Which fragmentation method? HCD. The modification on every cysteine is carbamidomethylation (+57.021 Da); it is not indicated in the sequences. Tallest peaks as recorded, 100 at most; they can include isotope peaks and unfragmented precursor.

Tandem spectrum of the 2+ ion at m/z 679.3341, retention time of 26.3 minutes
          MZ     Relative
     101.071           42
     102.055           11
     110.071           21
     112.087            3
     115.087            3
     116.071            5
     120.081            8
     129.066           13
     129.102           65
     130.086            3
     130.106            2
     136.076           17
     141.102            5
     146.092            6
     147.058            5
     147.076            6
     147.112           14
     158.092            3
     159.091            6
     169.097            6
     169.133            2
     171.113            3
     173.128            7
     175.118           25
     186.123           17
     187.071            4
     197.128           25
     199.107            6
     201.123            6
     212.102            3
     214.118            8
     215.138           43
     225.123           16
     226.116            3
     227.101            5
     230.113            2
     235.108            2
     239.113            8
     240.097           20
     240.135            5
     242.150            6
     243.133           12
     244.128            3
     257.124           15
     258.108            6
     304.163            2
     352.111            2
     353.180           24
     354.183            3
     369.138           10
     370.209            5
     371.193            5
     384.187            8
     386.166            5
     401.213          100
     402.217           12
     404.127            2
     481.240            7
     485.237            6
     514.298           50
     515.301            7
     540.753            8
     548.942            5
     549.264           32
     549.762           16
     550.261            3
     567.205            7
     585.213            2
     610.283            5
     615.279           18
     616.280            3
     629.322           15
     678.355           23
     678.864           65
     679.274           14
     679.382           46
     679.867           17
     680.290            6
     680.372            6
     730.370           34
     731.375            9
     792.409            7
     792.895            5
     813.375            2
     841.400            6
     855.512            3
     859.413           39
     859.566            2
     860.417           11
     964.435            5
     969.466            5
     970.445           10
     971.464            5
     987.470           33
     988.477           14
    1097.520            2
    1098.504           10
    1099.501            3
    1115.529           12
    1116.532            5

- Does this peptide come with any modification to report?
  No.

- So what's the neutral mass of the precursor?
  1356.654 Da, obtained as 2 × (m/z − 1.00728).

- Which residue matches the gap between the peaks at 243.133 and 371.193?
  Here the gap is 128.060, a match for glutamine (Q) with its residue mass of 128.059.

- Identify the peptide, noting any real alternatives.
  1. EIQQETDIPER (prob. 99%)

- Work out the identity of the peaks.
  immonium Q 101.071, a1 102.055, immonium R-NH3 112.087, y1-NH3 158.092, y1 175.118, internal PE-CO 199.107, a2 215.138, b2-H2O 225.123, internal PE 227.101, internal QE-CO 230.113, internal QE-H2O 240.097, internal IQ 242.150, b2 243.133, internal QQ 257.124, internal QE 258.108, y2 304.163, b3-H2O 353.180, b3-H2O isotope 354.183, internal IQQ 370.209, b3 371.193, y3-NH3 384.187, internal QQE 386.166, y3 401.213, y3 isotope 402.217, b4-H2O 481.240, y8-H2O++ 485.237, y4 514.298, y4 isotope 515.301, y9-H2O++ 549.264, y9-H2O++ isotope 549.762, y9-H2O++ 2nd isotope 550.261, b5-H2O 610.283, y5 629.322, y6 730.370, y6 isotope 731.375, y7-H2O 841.400, y7 859.413, y7 isotope 860.417, y8-H2O 969.466, y8-NH3 970.445, y8 987.470, y8 isotope 988.477, y9-H2O 1097.520, y9-NH3 1098.504, y9-NH3 isotope 1099.501, y9 1115.529, y9 isotope 1116.532